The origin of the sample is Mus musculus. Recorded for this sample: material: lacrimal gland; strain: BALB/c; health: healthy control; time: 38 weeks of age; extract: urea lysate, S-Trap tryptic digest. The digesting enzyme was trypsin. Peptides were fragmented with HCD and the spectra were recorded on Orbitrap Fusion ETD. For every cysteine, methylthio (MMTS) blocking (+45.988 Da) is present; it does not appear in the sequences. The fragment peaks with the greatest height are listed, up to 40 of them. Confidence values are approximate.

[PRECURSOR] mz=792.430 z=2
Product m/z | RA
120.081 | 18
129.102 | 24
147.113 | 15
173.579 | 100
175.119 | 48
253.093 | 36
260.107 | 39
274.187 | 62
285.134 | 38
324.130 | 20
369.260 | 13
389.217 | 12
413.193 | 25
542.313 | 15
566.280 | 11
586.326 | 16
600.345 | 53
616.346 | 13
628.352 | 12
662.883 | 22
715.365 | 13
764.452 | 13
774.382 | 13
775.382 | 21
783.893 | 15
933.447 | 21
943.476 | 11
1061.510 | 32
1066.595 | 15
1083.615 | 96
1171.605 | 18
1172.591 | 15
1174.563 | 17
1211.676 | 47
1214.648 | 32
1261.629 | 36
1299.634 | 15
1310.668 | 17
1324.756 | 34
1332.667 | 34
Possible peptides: {"MQIGAPIKENIDVR": "near certain, 99%"}
Elemental formula: C68H118N20O21S
Explained intensity: 38%
Backbone bonds with an ion: 7 of 13
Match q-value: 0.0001
Assigned peaks:
m/z 175.119: y1+
m/z 274.187: y2+
m/z 389.217: y3+
m/z 616.346: y5+
m/z 1083.615: y9+
m/z 542.313: y9++
m/z 1211.676: y11+
m/z 1324.756: y12+
m/z 662.883: y12++
m/z 260.107: b2+
m/z 1310.668: b12+
m/z 1066.595: y9-NH3+
Probable co-eluting peptide: DHASIQMNVAEVDR, charge 2, m/z 792.87; its peaks: b2+ 253.093, b3+ 324.130, y8+ 933.447, y9+ 1061.510, y11+ 1261.629, y12+ 1332.667